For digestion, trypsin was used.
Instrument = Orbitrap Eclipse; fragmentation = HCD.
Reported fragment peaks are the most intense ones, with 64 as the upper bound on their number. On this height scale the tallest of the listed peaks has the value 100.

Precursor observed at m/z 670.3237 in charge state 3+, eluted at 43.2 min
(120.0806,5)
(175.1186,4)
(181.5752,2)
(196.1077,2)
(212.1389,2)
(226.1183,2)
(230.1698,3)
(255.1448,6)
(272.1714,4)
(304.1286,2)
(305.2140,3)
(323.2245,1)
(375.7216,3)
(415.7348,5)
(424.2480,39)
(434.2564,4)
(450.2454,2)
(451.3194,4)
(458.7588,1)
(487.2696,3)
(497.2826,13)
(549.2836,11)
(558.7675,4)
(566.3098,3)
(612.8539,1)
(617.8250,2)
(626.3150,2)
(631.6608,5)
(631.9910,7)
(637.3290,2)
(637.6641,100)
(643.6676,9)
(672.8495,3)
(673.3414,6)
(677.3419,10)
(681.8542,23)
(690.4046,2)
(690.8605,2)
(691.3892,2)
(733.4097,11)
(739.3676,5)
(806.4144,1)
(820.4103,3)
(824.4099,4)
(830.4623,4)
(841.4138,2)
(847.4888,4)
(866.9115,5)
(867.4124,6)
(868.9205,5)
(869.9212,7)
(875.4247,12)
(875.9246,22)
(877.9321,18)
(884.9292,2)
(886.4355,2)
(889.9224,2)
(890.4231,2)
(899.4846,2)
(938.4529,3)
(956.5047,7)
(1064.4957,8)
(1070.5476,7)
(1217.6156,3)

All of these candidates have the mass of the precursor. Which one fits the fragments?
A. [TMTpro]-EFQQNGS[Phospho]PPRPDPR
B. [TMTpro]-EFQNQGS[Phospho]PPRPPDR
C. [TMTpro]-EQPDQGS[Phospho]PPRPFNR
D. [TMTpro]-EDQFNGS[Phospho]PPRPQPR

D.

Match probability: 99%
Identified fragments:
* 120.0806 = immonium F
* 175.1186 = y1
* 226.1183 = internal PQ
* 255.1448 = y2-NH3
* 272.1714 = y2
* 305.2140 = intact tag
* 375.7216 = y6++
* 415.7348 = y7-NH3++
* 424.2480 = y7++
* 434.2564 = b1
* 458.7588 = y8-H3PO4++
* 487.2696 = y9-H3PO4++
* 497.2826 = y4
* 549.2836 = b2
* 617.8250 = y11-H3PO4++
* 637.6641 = precursor-H3PO4+++
* 677.3419 = b3
* 681.8542 = y12-H3PO4++
* 733.4097 = y6-NH3
* 739.3676 = y13-H3PO4++
* 820.4103 = b12-H3PO4++
* 824.4099 = b4
* 830.4623 = y7-NH3
* 847.4888 = y7
* 938.4529 = b5
* 1064.4957 = b7-H3PO4